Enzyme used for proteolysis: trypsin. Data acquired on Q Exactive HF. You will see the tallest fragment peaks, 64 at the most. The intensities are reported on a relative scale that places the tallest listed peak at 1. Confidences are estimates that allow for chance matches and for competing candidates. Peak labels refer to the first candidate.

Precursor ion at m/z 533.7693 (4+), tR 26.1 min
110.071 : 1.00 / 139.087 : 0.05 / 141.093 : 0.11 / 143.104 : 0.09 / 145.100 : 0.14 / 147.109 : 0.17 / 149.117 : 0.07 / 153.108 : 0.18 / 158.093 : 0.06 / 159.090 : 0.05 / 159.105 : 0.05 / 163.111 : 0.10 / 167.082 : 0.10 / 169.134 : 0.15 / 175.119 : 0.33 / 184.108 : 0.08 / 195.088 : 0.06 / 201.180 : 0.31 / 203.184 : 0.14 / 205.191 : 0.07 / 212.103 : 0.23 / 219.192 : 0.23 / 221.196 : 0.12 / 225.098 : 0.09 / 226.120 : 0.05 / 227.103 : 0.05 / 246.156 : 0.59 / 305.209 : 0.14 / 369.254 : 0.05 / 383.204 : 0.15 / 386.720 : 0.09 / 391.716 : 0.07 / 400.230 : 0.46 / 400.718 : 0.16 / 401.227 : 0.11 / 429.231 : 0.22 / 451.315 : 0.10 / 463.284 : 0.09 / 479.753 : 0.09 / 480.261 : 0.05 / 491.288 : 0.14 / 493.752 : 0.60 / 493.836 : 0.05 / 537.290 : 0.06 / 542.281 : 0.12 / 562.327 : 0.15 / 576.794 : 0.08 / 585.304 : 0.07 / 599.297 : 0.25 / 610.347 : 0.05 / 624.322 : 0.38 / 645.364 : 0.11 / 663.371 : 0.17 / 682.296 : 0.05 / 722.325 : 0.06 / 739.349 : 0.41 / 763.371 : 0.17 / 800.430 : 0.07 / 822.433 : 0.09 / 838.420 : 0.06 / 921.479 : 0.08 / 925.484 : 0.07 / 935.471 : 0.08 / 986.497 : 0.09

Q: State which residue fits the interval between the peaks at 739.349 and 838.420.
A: The two peaks differ by 99.071; this matches valine (V), residue mass 99.068.

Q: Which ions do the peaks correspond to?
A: 175.119 (y1), 400.230 (y3), 537.290 (y4), 624.322 (y5), 739.349 (y6), 838.420 (y7), 935.471 (y8), 491.288 (b1), 562.327 (b2), 663.371 (b3), 800.430 (b4), 400.718 (b4++), 429.231 (b5++), 986.497 (b6), 493.752 (b6++), 542.281 (b7++), 599.297 (b8++), 158.093 (y1-NH3), 383.204 (y3-NH3), 722.325 (y6-NH3), 645.364 (b3-H2O), 391.716 (b4-H2O++), 184.108 (internal-PN-CO), 195.088 (internal-HG), 212.103 (internal-PN), 225.098 (internal-SH), 226.120 (internal-PQ), 227.103 (internal-EP), 110.071 (imm H), 159.090 (imm W), 305.209 (whole tag)

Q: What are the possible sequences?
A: [+304.2054]-WATHGEPNPVN[+0.9840]SHPQR
Assignment confidence: high, 99%
Alternative assignments: none

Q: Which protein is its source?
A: Glutamine--fructose-6-phosphate aminotransferase [isomerizing] 1 (A0A8C2NXJ3), residues 96 to 111 (shared; other genes: 4).

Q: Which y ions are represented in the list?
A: y1, y3, y4, y5, y6, y7 and y8.

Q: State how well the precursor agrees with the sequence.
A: m/z (calc) = 533.7698; error = -1.0 ppm.